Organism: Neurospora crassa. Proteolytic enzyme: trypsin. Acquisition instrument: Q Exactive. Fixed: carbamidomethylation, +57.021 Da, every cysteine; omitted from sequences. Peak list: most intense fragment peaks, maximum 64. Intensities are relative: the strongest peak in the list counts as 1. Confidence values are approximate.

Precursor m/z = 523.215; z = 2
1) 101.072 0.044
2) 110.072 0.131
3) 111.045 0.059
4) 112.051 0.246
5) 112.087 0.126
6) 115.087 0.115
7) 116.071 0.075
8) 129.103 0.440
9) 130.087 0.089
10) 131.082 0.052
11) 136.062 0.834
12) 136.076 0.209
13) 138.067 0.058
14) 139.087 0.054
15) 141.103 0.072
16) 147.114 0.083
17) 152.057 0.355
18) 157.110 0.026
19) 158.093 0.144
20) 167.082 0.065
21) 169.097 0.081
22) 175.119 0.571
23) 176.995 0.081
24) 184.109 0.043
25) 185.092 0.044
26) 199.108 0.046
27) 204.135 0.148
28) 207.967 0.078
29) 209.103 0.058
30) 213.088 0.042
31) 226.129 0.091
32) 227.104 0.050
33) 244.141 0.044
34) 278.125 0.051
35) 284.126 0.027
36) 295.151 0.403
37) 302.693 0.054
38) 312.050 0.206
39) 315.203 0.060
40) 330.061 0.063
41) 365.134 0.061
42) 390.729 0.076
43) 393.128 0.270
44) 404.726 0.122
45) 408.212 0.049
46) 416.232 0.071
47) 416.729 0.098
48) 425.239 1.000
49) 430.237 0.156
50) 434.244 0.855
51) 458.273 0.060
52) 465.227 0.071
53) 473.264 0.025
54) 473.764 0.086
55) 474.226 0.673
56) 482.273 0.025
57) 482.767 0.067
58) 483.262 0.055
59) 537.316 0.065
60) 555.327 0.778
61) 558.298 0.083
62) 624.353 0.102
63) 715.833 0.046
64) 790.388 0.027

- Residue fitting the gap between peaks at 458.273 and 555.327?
  The gap is 97.054, which matches proline (P), residue mass 97.053.

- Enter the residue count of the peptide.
  The peptide has 8 residues.

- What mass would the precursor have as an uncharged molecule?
  1044.415 Da, found by subtracting 1.00728 from the m/z and multiplying the difference by 2.

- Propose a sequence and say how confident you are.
  S[Phospho]RS[Phospho]PPSVR
How sure: very strong
Not ruled out: n/a

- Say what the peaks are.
  112.087 = imm(R-NH3), 157.110 = y(1)-H2O, 158.093 = y(1)-NH3, 175.119 = y(1), 226.129 = b(2)-H3PO4, 390.729 = y(7)-H3PO4++, 393.128 = b(3)-H3PO4, 458.273 = y(4), 474.226 = p-H3PO4++, 537.316 = y(5)-H2O, 555.327 = y(5), 624.353 = y(6)-H3PO4

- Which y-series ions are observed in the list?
  y1, y4 and y5.

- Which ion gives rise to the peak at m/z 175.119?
  m/z 175.119 is identified as y(1), representing the last residue (R), charge 1+.

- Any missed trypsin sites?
  1, on the C-terminal side of R2.